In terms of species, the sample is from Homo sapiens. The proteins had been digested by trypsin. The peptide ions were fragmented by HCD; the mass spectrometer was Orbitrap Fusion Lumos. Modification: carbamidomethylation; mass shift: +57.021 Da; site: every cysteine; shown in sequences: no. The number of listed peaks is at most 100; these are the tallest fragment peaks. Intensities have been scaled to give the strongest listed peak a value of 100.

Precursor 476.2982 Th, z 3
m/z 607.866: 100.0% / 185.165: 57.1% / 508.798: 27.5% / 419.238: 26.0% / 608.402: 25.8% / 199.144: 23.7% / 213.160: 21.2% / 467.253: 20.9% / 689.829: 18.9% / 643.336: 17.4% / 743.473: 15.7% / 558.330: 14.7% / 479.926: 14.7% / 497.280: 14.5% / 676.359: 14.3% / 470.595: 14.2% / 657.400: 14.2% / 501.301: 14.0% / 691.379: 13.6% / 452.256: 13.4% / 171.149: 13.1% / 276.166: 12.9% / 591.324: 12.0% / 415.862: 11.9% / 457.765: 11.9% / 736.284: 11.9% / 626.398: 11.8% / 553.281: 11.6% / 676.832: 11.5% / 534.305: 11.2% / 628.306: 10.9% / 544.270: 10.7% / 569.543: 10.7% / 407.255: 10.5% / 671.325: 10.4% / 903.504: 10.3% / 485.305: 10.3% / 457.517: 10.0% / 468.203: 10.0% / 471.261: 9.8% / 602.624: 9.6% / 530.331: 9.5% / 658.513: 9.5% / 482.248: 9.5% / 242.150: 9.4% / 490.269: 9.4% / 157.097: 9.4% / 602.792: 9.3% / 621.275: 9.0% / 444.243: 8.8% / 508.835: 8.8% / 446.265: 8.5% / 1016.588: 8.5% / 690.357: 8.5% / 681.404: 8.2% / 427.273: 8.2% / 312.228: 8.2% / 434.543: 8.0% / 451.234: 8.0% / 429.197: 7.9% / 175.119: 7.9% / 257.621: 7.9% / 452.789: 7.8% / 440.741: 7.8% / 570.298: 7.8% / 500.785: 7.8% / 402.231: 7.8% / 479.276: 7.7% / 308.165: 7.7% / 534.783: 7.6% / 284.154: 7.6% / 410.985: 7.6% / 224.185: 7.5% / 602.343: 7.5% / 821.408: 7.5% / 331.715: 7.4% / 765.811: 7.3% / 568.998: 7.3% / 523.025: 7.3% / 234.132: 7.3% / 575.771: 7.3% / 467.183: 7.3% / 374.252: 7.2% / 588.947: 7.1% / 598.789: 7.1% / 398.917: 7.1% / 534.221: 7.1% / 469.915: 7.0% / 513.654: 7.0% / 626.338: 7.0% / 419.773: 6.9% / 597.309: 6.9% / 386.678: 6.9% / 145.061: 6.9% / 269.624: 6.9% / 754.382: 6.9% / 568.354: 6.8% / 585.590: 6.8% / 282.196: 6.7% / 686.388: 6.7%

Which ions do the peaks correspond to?
185.165: a(2); 213.160: b(2); 312.228: b(3); 452.256: y(7)++; 508.798: y(8)++; 558.330: y(9)++; 607.866: y(10)++; 657.400: y(11)++; 743.473: y(6); 903.504: y(7); 1016.588: y(8)

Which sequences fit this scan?
LVVVLCNLK[+8.0142]PQK[+8.0142] (confidence 99%)

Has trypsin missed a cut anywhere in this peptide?
Zero missed sites.